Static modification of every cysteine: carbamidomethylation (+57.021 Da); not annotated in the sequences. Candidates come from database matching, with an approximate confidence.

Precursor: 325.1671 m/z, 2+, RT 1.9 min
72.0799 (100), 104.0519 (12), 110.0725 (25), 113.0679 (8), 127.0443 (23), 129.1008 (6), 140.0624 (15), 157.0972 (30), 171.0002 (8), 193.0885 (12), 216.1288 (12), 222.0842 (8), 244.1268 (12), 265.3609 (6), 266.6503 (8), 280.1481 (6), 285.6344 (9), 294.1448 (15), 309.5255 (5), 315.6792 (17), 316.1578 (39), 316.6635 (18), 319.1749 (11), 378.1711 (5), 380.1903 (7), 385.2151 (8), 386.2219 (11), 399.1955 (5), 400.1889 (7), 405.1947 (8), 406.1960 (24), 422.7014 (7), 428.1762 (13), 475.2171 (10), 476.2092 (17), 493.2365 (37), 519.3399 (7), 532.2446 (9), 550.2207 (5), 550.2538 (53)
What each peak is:
72.0799	imm(V)
550.2538	y6
316.1578	precursor-H2O^2+
493.2365	y5
157.0972	b2
476.2092	y5-NH3
244.1268	b3
319.1749	y3
475.2171	b6
532.2446	y6-H2O
400.1889	b5-H2O
129.1008	a2
Potential peptides: {"VGSSSGR": "95%"}
PTMs: none
Error: +0.8 ppm
Intensity explained: 52%
Backbone bonds with an ion: 5 of 6
Residues whose order the peaks leave open: S5-G6

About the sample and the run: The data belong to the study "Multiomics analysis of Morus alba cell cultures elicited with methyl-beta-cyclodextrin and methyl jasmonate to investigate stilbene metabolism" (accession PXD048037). Source organism: Morus alba. Experimental condition: material: suspension culture cells; extract: total protein, phenol extraction, tryptic digest. Protein cleavage by trypsin. The measurements used 6550 iFunnel Q-TOF LC/MS as the mass spectrometer and CID for fragmentation.